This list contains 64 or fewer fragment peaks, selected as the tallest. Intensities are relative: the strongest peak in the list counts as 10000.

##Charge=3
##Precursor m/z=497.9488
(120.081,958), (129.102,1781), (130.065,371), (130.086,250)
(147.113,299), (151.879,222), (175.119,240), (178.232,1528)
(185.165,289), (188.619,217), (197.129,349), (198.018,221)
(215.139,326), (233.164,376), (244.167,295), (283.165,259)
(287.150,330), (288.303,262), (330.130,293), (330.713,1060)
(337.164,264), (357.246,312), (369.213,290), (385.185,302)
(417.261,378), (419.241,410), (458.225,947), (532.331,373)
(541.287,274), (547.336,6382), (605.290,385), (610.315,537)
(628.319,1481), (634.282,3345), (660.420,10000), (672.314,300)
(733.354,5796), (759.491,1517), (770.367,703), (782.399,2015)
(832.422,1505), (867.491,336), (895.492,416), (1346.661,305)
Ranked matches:
#1 AGFKN[+0.9840]DVVLFRPK: high
PTMs: deamidation on N5
Molecular formula: C70H110N18O18
Monoisotopic mass: 1490.8245 Da
Explained intensity: 72%
Bonds covered: 6 of 12
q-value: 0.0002
Protein's organism: Trichoplusia ni
Order not fixed by the main ion series: A1-D6, F10-R11
Peak identities: y1 at 147.113; y2 at 244.167; y4 at 547.336; y5 at 660.420; y5^2+ at 330.713; y6 at 759.491; b6 at 634.282; b7 at 733.354; b8 at 832.422; y1-H2O at 129.102; y1-NH3 at 130.086; internal-N[+0.9840]DV at 330.130; internal-LFR at 417.261; internal-KN[+0.9840]DV at 458.225; Imm-F at 120.081

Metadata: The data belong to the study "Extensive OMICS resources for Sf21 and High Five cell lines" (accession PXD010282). The study covers Spodoptera frugiperda and Trichoplusia ni. Sample details: strain: High Five; material: cells; extract: tryptic peptides, high pH reversed-phase prefractionated; method: MaxQuant Andromeda peak list, HCD FTMS. Cleavage enzyme: trypsin. Fragments with a clear isotope pattern were recalculated as singly charged ions.